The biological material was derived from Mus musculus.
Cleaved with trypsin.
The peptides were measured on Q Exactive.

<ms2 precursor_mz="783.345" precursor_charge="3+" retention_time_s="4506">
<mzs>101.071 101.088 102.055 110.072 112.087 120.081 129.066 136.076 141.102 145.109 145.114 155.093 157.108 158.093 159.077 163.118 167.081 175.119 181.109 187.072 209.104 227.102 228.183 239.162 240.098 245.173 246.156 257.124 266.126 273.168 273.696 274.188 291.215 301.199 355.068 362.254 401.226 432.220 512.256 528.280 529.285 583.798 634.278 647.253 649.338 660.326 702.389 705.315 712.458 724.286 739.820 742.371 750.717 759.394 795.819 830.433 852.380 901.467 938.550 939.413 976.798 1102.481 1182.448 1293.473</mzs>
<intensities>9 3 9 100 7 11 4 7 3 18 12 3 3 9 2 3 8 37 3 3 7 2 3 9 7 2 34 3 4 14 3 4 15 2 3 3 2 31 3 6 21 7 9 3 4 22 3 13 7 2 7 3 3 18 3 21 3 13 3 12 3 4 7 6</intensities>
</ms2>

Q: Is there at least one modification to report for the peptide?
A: Yes. Modification(s): an iTRAQ 4-plex tag on the N-terminus and phosphorylation on Y10.

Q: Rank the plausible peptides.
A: [+144.1021]-QQQMVAAHQY[+79.9663]SFASDGEAR (99%)

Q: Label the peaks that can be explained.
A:
101.071  imm. Q
102.055  imm. E
110.072  imm. H
112.087  imm. R-NH3
120.081  imm. F
136.076  imm. Y
145.109  tag ion
157.108  y1-H2O
158.093  y1-NH3
159.077  AS internal
175.119  y1
181.109  AH-CO internal
187.072  GE internal
209.104  AH internal
245.173  a1
246.156  y2
257.124  QQ internal
266.126  HQ internal
273.168  b1
401.226  b2
432.220  y4
512.256  b3-NH3
529.285  b3
583.798  b9^2+
634.278  y6
660.326  b4
705.315  y7
724.286  y12^2+
739.820  b11-H2O^2+
742.371  b5-NH3
759.394  b5
830.433  b6
852.380  y8
901.467  b7
939.413  y9
1182.448  y10
1293.473  y11-NH3

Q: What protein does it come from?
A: Tensin-3 (Tns3, Q5SSZ5), residues 592 to 610.

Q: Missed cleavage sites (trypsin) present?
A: It has none.

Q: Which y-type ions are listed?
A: y1, y2, y4, y6, y7, y8, y9, y10 and y12.